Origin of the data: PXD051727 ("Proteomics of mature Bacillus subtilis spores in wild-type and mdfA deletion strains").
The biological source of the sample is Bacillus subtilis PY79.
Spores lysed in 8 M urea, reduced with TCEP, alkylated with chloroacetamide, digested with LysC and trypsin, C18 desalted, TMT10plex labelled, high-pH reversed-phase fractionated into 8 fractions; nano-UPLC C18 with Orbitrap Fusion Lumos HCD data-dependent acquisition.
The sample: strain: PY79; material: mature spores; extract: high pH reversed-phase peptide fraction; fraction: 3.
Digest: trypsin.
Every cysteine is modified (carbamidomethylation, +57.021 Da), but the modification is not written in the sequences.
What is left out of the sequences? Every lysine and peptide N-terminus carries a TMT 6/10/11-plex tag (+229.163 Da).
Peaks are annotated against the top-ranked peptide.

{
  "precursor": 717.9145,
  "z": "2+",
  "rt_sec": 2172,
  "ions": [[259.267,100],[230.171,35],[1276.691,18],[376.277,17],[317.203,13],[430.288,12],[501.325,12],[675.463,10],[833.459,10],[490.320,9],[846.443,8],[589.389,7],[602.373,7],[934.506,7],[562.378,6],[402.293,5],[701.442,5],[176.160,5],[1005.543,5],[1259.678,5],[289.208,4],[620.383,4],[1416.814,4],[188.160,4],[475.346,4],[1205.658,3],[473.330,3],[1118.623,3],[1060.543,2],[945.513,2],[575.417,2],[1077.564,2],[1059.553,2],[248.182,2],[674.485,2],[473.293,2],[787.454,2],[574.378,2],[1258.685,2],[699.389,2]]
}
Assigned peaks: 376.277 y(1) +K, 490.320 y(2) +N, 589.389 y(3) +V, 833.459 y(5) +N(deam)E, 934.506 y(6) +T, 1005.543 y(7) +A, 1118.623 y(8) +L, 317.203 b(1) +S, 430.288 b(2) +L, 501.325 b(3) +A, 602.373 b(4) +T, 846.443 b(6) +N(deam)E, 945.513 b(7) +V, 1059.553 b(8) +N, 473.293 y(2)-NH3, 699.389 b(5)-H2O, 289.208 a(1), 402.293 a(2), 473.330 a(3), 574.378 a(4), 230.171 tag ion
Sequences that fit:
1. SLATN(deam)EVNK (98%)
Molecular formula: C56[13C]8H109N13[15N]2O21 | Monoisotopic mass: 1433.8132 Da | Mass error: +0.9 ppm | Intensity explained: 48% | Bonds covered: 7 of 8 | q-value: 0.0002 | Neutral mass: 1433.814 Da